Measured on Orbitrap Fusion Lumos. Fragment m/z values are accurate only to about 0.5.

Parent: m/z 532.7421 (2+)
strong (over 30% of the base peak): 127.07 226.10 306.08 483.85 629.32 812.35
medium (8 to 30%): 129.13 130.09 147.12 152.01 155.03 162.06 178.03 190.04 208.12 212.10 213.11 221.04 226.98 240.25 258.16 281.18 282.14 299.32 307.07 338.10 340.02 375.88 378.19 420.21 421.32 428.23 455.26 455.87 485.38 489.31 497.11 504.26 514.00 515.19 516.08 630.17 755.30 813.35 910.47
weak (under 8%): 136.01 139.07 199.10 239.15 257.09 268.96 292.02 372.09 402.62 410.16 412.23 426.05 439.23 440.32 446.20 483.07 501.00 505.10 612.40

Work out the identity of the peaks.
147.12 y1, 629.32 y6, 910.47 y9, 455.87 y9++, 504.26 y10++, 155.03 b2, 212.10 b3, 268.96 b4, 129.13 y1-H2O, 257.09 y2-H2O, 428.23 y4-NH3, 612.40 y6-NH3, 755.30 y8-H3PO4, 812.35 y9-H3PO4, 338.10 b5-H3PO4, 127.07 a2, 515.19 b6-H2O or y5-NH3, 483.85 parent-H3PO4++, 630.17 y6 isotope, 813.35 y9-H3PO4 isotope

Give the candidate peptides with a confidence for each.
GPGGS[Phospho]PSGLQK
Assignment confidence: very high

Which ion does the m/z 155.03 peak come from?
The annotation at m/z 155.03 is b2, which stands for the first 2 residues (GP), charge 1+.

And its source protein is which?
Protein phosphatase 1 regulatory subunit 14A (Ppp1r14a, Q91VC7), residues 22 to 32.

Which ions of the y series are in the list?
y1, y6, y9 and y10.